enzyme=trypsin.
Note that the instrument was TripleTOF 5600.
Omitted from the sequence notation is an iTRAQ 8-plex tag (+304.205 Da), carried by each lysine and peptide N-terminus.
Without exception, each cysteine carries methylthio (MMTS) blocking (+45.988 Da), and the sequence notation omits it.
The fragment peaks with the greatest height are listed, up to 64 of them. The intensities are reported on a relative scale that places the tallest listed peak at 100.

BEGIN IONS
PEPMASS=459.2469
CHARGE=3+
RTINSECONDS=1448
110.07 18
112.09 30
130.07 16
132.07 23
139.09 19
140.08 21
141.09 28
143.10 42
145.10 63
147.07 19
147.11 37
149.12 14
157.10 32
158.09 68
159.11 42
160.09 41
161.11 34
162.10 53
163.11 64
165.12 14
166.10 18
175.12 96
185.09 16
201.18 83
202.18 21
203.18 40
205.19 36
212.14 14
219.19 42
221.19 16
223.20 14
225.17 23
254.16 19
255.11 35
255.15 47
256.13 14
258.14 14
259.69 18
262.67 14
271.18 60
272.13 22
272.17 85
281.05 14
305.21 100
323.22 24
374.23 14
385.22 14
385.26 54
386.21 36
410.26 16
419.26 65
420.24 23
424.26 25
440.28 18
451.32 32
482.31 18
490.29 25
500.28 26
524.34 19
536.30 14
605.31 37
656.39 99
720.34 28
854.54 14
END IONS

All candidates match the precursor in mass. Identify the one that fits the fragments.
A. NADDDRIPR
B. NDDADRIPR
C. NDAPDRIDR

Choose A, NADDDRIPR.

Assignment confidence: 0.99
Ion assignments:
| m/z | ion |
|---|---|
| 112.09 | Imm-R-NH3 |
| 175.12 | y(1) |
| 254.16 | y(2)-H2O |
| 255.15 | y(2)-NH3 |
| 262.67 | y(4)-NH3 2+ |
| 271.18 | y(4) 2+ |
| 272.17 | y(2) |
| 385.22 | int DRI |
| 385.26 | y(3) |
| 386.21 | y(6) 2+ |
| 419.26 | b(1) |
| 490.29 | b(2) |
| 656.39 | y(5) |
| 720.34 | b(4) |